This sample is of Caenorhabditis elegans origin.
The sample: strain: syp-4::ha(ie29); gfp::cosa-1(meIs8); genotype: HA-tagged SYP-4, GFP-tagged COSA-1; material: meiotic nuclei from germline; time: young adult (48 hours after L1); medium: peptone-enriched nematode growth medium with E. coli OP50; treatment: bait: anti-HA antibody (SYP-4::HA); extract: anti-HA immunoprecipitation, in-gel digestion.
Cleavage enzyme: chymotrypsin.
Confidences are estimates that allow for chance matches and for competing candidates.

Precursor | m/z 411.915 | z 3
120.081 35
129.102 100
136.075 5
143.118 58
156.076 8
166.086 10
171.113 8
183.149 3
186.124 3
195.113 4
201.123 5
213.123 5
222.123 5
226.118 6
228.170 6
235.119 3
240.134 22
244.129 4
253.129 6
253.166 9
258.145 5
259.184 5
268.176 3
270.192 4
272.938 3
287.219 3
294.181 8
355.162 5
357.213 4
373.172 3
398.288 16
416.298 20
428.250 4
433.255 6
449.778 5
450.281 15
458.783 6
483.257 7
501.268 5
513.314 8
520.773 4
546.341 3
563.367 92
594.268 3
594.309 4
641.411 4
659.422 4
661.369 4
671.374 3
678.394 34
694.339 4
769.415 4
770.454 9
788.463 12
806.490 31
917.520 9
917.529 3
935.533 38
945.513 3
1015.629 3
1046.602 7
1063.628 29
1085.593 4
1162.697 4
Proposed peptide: AVKEKDIRKF
Match confidence: 0.99
Explained intensity: 63% | Cleavages seen: 9 of 9 | Source protein: Large ribosomal subunit protein uL6 (rpl-9, Q95Y90) | Protein positions: 164-173 | Taxon: Caenorhabditis elegans | Precursor neutral mass: 1232.723 Da
Fragment matches:
mz,ion
166.086,y(1)
294.181,y(2)
450.281,y(3)
563.367,y(4)
678.394,y(5)
806.490,y(6)
935.533,y(7)
1063.628,y(8)
1162.697,y(9)
171.113,b(2)
428.250,b(4)
671.374,b(6)
433.255,y(3)-17
546.341,y(4)-17
661.369,y(5)-17
917.520,y(7)-18
1046.602,y(8)-17
143.118,a(2)
228.170,int. VK
240.134,int. KE-18
244.129,int. KD
258.145,int. KE
270.192,int. IR
355.162,int. EKD-18
357.213,int. VKE
373.172,int. EKD
398.288,int. IRK
501.268,int. KEKD
513.314,int. KDIR
120.081,imm. F